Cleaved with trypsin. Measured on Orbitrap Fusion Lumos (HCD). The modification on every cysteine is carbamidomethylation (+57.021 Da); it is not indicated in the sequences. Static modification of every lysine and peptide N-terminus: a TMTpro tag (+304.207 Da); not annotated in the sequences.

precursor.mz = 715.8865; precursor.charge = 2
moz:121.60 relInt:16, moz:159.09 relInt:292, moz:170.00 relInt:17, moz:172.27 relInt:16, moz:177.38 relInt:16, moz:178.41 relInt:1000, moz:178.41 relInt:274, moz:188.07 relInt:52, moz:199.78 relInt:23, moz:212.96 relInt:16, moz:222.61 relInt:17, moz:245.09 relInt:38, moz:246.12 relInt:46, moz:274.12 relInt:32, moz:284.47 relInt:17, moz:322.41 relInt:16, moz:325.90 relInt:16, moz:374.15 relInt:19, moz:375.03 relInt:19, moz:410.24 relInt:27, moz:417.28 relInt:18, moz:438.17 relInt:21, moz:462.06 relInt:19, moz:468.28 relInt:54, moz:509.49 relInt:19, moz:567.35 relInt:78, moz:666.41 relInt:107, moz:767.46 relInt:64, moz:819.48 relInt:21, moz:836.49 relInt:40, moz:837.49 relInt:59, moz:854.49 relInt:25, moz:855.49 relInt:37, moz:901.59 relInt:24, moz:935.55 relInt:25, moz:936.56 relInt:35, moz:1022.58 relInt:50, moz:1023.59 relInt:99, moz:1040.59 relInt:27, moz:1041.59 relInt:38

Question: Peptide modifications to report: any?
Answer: Modifications to report: none.

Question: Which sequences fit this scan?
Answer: YVVTSVSWW
Confidence: 99%

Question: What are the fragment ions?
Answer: imm W = 159.09, b3 = 666.41, b2 = 567.35, b4 = 767.46, b1 = 468.28, b7-H2O = 1022.58, b5-H2O = 836.49, b7 = 1040.59, b5 = 854.49, b6-H2O = 935.55